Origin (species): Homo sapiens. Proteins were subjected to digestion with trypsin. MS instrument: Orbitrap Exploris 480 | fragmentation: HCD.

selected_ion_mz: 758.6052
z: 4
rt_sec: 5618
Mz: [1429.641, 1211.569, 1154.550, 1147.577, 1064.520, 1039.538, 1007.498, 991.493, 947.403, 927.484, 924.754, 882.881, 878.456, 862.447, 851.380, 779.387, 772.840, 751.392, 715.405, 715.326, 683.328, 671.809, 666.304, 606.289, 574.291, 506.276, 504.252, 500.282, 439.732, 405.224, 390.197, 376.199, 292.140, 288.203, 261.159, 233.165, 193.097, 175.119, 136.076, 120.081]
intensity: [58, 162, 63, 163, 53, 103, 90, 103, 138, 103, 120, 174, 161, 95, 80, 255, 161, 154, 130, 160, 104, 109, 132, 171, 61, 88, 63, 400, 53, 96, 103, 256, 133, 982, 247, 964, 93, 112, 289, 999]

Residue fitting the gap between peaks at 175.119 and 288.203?
The step is 113.084; leucine or isoleucine (L/I) has residue mass 113.084 and matches it.

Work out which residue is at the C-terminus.
Arginine (R)

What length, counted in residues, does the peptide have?
Length: 27 residues.

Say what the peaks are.
175.119 (y1 +R), 288.203 (y2 +L), 500.282 (y4 +PD), 715.405 (y6 +SK), 862.447 (y7 +M(ox)), 991.493 (y8 +E), 1154.550 (y9 +Y), 1211.569 (y10 +G), 606.289 (y10^2+), 671.809 (y11^2+ +M), 1429.641 (y12 +S), 715.326 (y12^2+), 772.840 (y13^2+ +D), 882.881 (y15^2+ +GY), 947.403 (y16^2+ +E), 261.159 (b2 +FL), 1039.538 (b10), 927.484 (y8-CH4SO), 1147.577 (y10-CH4SO), 574.291 (y10-CH4SO^2+), 683.328 (y12-CH4SO^2+), 233.165 (a2), 292.140 (int. PGH), 405.224 (int. LPGH), 120.081 (F immonium), 136.076 (Y immonium)

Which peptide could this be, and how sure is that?
FLPGHLGM(ox)GLVEGYDSMGYEM(ox)SKPDLR
Probability correct: 0.99

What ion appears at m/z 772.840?
Ion: y13^2+. m/z: 772.840. Corresponds to the last 13 residues (DSMGYEMSKPDLR), charge 2+.

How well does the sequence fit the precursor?
With a calculated m/z of 758.6054, the error comes to -0.3 ppm.

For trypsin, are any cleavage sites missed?
No.

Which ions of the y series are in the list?
y1, y2, y4, y6, y7, y8, y9, y10, y11, y12, y13, y15 and y16.